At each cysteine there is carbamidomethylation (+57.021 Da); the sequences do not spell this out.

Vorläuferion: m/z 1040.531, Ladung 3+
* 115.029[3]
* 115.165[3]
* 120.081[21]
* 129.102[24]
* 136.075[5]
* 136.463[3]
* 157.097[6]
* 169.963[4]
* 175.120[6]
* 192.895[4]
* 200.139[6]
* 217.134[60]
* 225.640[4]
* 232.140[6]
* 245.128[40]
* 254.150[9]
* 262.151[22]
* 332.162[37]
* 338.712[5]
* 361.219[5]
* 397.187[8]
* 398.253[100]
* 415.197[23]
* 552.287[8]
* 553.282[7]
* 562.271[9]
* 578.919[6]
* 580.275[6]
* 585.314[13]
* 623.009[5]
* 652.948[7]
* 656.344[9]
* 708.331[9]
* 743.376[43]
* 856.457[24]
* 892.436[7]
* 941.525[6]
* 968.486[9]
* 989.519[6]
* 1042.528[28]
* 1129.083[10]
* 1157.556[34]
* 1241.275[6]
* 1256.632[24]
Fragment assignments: 120.08 (immonium F), 129.10 (a1), 136.08 (immonium Y), 157.10 (b1), 175.12 (y1), 200.14 (AK internal), 245.13 (y2-17), 254.15 (b2), 262.15 (y2), 332.16 (PFS internal), 361.22 (y3), 580.28 (PFSTF internal), 585.31 (y5), 656.34 (y6), 708.33 (PFSTFQ internal), 743.38 (y7), 856.46 (y8), 968.49 (y9-17), 989.52 (y18-18^2+), 1042.53 (y10), 1157.56 (y11), 1256.63 (y12)
Shortlist:
* (carb)-IPFSTFQFLYTYIAKVDGEISASHVSR - high, 90%
Modified residues: carbamylation on the N-terminus
Calculated mass: 3118.5764 Da
Source protein: Ropporin-1A (ROPN1, Q9HAT0)
Residues: 156-182
Organism: Homo sapiens
Residues the ladder does not order: F3-K15, G18-E19, S23-H24

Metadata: Species sampled: Homo sapiens. The digestion used trypsin. Fragmentation used: HCD.